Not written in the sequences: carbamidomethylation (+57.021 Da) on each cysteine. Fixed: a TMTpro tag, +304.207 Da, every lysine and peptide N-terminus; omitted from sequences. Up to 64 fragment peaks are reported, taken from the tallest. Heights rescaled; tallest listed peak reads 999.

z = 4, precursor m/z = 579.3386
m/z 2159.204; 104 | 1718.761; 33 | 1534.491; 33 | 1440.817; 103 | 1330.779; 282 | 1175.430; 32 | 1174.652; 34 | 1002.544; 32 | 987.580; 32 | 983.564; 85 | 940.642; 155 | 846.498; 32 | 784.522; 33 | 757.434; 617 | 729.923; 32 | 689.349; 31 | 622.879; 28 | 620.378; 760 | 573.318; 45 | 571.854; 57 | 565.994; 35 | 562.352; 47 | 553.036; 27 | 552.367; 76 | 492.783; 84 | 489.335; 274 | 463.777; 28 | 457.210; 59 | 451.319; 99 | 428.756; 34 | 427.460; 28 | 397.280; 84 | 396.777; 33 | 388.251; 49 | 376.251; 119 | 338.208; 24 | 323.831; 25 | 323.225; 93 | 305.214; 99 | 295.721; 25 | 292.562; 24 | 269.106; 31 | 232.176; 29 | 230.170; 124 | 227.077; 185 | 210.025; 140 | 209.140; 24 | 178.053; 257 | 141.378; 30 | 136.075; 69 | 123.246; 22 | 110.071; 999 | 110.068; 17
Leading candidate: AIMHVQSTSN[+0.9840]GKK
Confidence: 0.98
Error: -1.9 ppm
Bond coverage: 9 of 12
Residues whose order the peaks leave open: S7-T8, S9-N10, G11-K12
Annotated peaks:
m/z 2159.204; 104 <unassigned> | 1718.761; 33 <unassigned> | 1534.491; 33 <unassigned> | 1440.817; 103 <y8-H2O> | 1330.779; 282 <y7> | 1175.430; 32 <unassigned> | 1174.652; 34 <unassigned> | 1002.544; 32 <unassigned> | 987.580; 32 <unassigned> | 983.564; 85 <unassigned> | 940.642; 155 <y3> | 846.498; 32 <unassigned> | 784.522; 33 <unassigned> | 757.434; 617 <b4> | 729.923; 32 <y8²⁺> | 689.349; 31 <unassigned> | 622.879; 28 <unassigned> | 620.378; 760 <b3> | 573.318; 45 <unassigned> | 571.854; 57 <y5²⁺> | 565.994; 35 <unassigned> | 562.352; 47 <unassigned> | 553.036; 27 <unassigned> | 552.367; 76 <unassigned> | 492.783; 84 <b6²⁺> | 489.335; 274 <b2> | 463.777; 28 <unassigned> | 457.210; 59 <unassigned> | 451.319; 99 <y1> | 428.756; 34 <b5²⁺> | 427.460; 28 <unassigned> | 397.280; 84 <unassigned> | 396.777; 33 <unassigned> | 388.251; 49 <unassigned> | 376.251; 119 <b1> | 338.208; 24 <unassigned> | 323.831; 25 <unassigned> | 323.225; 93 <unassigned> | 305.214; 99 <whole tag> | 295.721; 25 <unassigned> | 292.562; 24 <unassigned> | 269.106; 31 <MH internal> | 232.176; 29 <unassigned> | 230.170; 124 <unassigned> | 227.077; 185 <unassigned> | 210.025; 140 <unassigned> | 209.140; 24 <unassigned> | 178.053; 257 <unassigned> | 141.378; 30 <unassigned> | 136.075; 69 <unassigned> | 123.246; 22 <unassigned> | 110.071; 999 <H immonium> | 110.068; 17 <unassigned>

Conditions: Digest: trypsin. The experiment used Orbitrap Exploris 480 as its mass spectrometer. Where isotope peaks gave a fragment's charge, it was converted to its singly charged m/z.